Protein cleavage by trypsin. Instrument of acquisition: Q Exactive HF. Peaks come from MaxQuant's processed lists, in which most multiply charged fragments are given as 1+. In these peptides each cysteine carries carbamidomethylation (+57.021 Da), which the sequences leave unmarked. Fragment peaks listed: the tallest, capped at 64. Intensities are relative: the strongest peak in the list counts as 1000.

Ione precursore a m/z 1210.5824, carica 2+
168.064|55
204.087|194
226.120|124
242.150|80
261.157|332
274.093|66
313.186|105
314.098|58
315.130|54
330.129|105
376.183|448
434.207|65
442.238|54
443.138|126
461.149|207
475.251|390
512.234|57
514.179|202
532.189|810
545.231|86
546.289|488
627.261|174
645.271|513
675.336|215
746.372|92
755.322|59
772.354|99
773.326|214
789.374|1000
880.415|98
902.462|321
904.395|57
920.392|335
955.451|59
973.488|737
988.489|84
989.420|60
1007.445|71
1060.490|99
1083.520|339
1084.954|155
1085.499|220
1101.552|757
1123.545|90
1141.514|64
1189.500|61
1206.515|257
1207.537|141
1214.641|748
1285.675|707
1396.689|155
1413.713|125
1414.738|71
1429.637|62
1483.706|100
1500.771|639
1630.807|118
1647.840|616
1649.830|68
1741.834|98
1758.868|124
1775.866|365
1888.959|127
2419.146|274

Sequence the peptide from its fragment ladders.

Precursor m/z = 1210.5824, charge = 2+, neutral mass = 2419.150 Da.

Take water plus a proton (19.018) as the start and read the y series from the C-terminus:
y2 261.157: +242.139 = maybe E + L/I, or K + N; order not shown
y3 376.183: +115.026 = D
y4 475.251: +99.068 = V
y5 546.289: +71.038 = A
y6 675.336: +129.047 = E
y7 789.374: +114.038 = N
y8 902.462: +113.088 = L/I
y9 973.488: +71.026 = A
y10 1101.552: +128.064 = Q
y11 1214.641: +113.089 = L/I
y12 1285.675: +71.034 = A
y14 1500.771: +215.096 = maybe N + T, or Q + S; order not shown
y15 1647.840: +147.069 = F
Gap between the last y ion and the whole peptide (MH+): 772.32 = a stretch of undetermined residues

With a proton (1.007) as the starting point, the b ladder from the N-terminus reads:
b(n) 461.149: +460.142 = a stretch of undetermined residues
b(n) 532.189: +71.040 = A
b(n) 645.271: +113.082 = L/I
b(n) 773.326: +128.055 = Q
b(n) 920.392: +147.066 = F
b(n) 1206.515: +286.123 = a stretch of undetermined residues

Partial sequence: <460.142>ALQF<215.096>ALQALNEAVD<242.139>. Each L may be isoleucine.

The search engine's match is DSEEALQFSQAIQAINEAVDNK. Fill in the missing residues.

460.142 = DSEE (calculated 460.144)
215.096 = SQ (calculated 215.091)
242.139 = NK (calculated 242.138)
Its calculated mass is 2419.150 Da, and the precursor gives 2419.150.

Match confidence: very high
Interpreted peaks:
242.150  internal LQ
261.157  y2
313.186  internal ALQ
314.098  b3-H2O
315.130  internal NEA
330.129  internal EEA
376.183  y3
443.138  b4-H2O
461.149  b4
475.251  y4
514.179  b5-H2O
532.189  b5
546.289  y5
627.261  b6-H2O
645.271  b6
675.336  y6
755.322  b7-H2O
772.354  y7-NH3
773.326  b7
789.374  y7
902.462  y8
920.392  b8
973.488  y9
989.420  b9-H2O
1007.445  b9
1101.552  y10
1189.500  b11-NH3
1206.515  b11
1214.641  y11
1285.675  y12
1396.689  y13-NH3
1413.713  y13
1429.637  b13-H2O
1500.771  y14
1630.807  y15-NH3
1647.840  y15
1758.868  y16-NH3
1775.866  y16
1888.959  y17